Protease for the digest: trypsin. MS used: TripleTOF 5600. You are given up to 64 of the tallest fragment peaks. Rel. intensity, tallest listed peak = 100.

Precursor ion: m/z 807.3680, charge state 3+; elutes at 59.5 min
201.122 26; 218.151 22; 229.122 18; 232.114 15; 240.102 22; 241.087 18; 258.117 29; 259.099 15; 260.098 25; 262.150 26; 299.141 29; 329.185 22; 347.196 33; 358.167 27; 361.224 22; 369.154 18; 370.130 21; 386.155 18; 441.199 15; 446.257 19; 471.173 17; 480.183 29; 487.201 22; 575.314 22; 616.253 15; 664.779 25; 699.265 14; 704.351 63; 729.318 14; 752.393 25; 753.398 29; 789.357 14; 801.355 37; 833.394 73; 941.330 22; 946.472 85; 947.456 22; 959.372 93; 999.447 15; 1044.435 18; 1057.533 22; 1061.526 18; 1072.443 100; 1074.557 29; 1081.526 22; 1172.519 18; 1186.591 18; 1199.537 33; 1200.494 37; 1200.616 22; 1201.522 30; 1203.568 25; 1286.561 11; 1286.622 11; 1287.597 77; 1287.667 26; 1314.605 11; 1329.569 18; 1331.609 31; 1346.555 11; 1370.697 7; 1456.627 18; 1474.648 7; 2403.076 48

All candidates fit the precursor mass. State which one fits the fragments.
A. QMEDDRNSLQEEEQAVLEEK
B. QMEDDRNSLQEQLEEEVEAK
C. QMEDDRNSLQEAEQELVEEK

The answer is B. b and y ions matched to peaks: 3 for A, 11 for B and 3 for C.

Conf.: confident
Matched peaks: 218.151 y2 | 347.196 y3 | 446.257 y4 | 575.314 y5 | 704.351 y6 | 833.394 y7 | 946.472 y8 | 1074.557 y9 | 1203.568 y10 | 1331.609 y11 | 1346.555 b11 | 1474.648 b12 | 201.122 y2-NH3 | 329.185 y3-H2O | 1314.605 y11-NH3 | 959.372 b8-NH3 | 480.183 b8-NH3++ | 1072.443 b9-NH3 | 1199.537 b10-H2O | 1200.494 b10-NH3 | 1329.569 b11-NH3 | 664.779 b11-H2O++ | 1456.627 b12-H2O | 729.318 b12-NH3++ | 232.114 a2 | 801.355 precursor-H2O+++